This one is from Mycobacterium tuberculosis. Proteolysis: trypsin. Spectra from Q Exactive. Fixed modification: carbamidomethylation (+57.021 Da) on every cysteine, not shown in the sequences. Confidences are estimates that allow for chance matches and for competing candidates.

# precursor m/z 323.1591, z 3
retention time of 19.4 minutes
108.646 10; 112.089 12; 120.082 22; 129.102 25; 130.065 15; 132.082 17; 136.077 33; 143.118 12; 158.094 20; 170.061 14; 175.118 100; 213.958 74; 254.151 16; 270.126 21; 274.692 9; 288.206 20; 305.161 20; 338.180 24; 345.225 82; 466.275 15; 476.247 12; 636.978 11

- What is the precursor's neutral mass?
  966.455 Da. Working: subtract the proton mass 1.00728 from the m/z, then multiply by 3.

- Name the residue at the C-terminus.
  That is arginine (R).

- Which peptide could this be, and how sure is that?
    EWADKYR (0.90)

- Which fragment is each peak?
  136.077 = Y immonium; 158.094 = y1-NH3; 175.118 = y1; 338.180 = y2; 466.275 = y3

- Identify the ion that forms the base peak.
  The signal at m/z 175.118 is annotated y1: the last residue (R), charge 1+.